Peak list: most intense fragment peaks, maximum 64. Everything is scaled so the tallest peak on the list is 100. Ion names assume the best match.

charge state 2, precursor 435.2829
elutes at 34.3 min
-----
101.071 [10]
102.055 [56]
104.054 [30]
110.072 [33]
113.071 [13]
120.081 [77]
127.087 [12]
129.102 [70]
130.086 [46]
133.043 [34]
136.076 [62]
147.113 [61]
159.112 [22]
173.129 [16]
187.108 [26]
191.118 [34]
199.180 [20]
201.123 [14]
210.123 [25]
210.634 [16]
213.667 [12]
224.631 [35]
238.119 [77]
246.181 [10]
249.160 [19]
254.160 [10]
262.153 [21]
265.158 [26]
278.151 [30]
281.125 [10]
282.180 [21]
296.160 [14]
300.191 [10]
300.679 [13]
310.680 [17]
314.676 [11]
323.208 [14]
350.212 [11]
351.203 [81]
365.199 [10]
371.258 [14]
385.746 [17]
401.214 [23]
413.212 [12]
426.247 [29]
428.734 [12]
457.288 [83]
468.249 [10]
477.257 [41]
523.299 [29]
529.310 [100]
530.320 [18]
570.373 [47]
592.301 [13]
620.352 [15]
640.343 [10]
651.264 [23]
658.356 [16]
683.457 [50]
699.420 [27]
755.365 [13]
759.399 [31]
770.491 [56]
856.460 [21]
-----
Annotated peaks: 147.113 -> y1, 457.288 -> y4, 570.373 -> y5, 683.457 -> y6, 770.491 -> y7, 385.746 -> y7++, 187.108 -> b2, 300.191 -> b3, 129.102 -> y1-H2O, 130.086 -> y1-NH3, 282.180 -> b3-H2O, 159.112 -> a2
Top candidate: VSIIPRGK
ID confidence: near certain
Chemical formula: C39H72N12O10
Error: +2.1 ppm
Matched intensity: 28%
Cleavages seen: 5 of 7
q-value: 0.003
Neutral mass: 868.551 Da

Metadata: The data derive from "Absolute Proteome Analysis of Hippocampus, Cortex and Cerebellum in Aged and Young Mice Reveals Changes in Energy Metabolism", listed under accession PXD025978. The sample originates from Mus musculus. Conditions of this sample: strain: C57BL/10J; extract: SDS lysate, MED FASP LysC and trypsin digest. enzyme=trypsin. Run on Q Exactive HF, fragmented with HCD.